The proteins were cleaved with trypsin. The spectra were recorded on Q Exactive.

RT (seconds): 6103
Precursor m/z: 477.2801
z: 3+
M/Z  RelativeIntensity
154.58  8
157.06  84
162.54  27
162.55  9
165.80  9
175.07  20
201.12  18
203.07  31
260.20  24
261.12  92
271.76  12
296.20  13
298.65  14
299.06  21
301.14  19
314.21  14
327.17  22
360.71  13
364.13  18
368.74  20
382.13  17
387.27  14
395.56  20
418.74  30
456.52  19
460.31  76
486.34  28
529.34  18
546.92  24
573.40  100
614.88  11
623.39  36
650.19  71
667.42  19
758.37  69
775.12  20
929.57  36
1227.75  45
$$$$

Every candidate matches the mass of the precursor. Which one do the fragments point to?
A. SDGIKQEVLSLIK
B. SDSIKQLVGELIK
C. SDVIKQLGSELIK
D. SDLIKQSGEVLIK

It is A, SDGIKQEVLSLIK. Totals of matched b and y ions: 8 for A, 3 for B, 3 for C and 3 for D.

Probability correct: 99%
Fragment assignments:
260.20	y2
460.31	y4
573.40	y5
929.57	y8
529.34	y9^2
1227.75	y11
203.07	b2
758.37	b7
175.07	a2
296.20	internal LSL-18
314.21	internal LSL